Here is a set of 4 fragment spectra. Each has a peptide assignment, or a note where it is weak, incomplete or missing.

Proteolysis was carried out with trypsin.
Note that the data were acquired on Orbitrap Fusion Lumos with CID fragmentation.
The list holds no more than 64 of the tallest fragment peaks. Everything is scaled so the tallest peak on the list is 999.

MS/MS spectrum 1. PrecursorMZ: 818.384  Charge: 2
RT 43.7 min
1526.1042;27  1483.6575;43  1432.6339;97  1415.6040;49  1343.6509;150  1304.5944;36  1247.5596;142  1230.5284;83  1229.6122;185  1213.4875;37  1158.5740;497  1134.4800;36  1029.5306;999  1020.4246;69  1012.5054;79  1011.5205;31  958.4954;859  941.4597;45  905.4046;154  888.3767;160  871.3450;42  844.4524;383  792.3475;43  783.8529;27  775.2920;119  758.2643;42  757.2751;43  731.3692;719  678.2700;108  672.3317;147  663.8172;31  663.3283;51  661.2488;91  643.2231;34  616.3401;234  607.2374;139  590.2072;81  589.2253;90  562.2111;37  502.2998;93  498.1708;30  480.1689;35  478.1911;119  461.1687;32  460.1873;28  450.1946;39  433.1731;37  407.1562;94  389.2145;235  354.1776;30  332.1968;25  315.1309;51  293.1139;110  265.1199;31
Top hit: not identified

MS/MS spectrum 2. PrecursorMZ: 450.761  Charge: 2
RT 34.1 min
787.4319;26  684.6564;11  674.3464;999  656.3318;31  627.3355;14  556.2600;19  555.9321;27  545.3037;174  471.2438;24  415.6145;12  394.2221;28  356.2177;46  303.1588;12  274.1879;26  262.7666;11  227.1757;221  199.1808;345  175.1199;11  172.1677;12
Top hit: IIEVVDGR
Probability correct: 95%
PTMs: none; Residues whose order the peaks leave open: V4-G7
Ion assignments: 175.12 = y1, 199.18 = a2, 227.18 = b2, 356.22 = b3, 394.22 = y7^2, 545.30 = y5, 656.33 = y6-18, 674.35 = y6, 787.43 = y7

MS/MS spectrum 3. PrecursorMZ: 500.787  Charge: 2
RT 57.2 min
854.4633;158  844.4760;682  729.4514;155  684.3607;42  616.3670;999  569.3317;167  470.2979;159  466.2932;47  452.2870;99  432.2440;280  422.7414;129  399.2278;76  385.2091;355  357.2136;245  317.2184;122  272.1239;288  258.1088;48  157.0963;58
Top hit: GVDILAN[+0.9840]AVK
Probability correct: 99%
PTMs: deamidation on N7; Residues whose order the peaks leave open: G1-V2, L5-A6, A8-V9
Ion assignments: 157.10 = b2, 258.11 = int. AN[+0.9840]A, 272.12 = b3, 317.22 = y3, 357.21 = a4, 385.21 = b4, 422.74 = y8^2, 432.24 = y4, 569.33 = b6, 616.37 = y6, 684.36 = b7, 729.45 = y7, 844.48 = y8, 854.46 = b9

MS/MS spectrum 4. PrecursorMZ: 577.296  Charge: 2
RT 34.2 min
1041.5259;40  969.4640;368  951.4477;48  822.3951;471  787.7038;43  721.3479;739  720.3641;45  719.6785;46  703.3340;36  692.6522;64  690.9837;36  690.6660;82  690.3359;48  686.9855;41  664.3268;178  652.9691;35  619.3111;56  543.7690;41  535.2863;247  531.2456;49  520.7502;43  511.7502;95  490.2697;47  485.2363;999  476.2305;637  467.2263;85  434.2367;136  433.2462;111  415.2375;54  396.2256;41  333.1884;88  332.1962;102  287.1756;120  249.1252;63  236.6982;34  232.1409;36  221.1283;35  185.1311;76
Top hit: unassigned